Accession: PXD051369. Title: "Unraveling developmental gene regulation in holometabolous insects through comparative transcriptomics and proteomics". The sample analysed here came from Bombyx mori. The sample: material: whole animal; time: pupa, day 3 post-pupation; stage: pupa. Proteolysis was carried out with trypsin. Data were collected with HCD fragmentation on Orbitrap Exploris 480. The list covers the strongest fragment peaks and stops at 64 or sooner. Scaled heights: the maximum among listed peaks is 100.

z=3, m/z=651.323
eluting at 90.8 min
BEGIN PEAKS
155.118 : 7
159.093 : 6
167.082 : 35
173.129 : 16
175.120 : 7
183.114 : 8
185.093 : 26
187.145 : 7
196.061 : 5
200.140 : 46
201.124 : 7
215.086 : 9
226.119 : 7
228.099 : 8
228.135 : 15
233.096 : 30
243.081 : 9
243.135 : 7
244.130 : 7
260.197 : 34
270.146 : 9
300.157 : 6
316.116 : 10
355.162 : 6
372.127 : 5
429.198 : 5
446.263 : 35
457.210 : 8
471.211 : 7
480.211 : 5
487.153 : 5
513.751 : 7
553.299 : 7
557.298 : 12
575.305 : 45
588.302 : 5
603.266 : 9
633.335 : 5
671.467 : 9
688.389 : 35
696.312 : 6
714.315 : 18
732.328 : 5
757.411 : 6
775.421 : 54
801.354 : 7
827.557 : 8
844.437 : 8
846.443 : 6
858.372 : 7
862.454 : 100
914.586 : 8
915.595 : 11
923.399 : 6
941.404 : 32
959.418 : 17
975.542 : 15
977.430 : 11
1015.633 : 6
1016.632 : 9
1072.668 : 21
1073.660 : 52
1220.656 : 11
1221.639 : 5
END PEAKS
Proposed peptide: EMEDKVSGTLSSLEGELK [very high, 99%]
Modified residues: none; Elemental formula: C81H138N20O33S; Calculated monoisotopic mass: 1950.9456 Da; Intensity explained: 57%; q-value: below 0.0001; Order taken from the database: E1-M2, E3-V6, S7-T9, G15-E16, L17-K18
Explained peaks:
* 173.13 = internal LS-CO
* 183.11 = internal LS-H2O
* 201.12 = internal LS
* 233.10 = a2
* 243.08 = b2-H2O
* 243.14 = internal LE
* 244.13 = internal DK
* 260.20 = y2
* 300.16 = internal LEG
* 316.12 = internal EGE
* 372.13 = b3-H2O
* 429.20 = internal LEGE
* 446.26 = y4
* 480.21 = b9-H2O++
* 487.15 = b4-H2O
* 557.30 = y5-H2O
* 575.31 = y5
* 688.39 = y6
* 714.32 = b6-H2O
* 732.33 = b6
* 757.41 = y7-H2O
* 775.42 = y7
* 801.35 = b7-H2O
* 844.44 = y8-H2O
* 846.44 = y16++
* 858.37 = b8-H2O
* 862.45 = y8
* 959.42 = b9-H2O
* 975.54 = y9
* 977.43 = b9
* 1220.66 = y12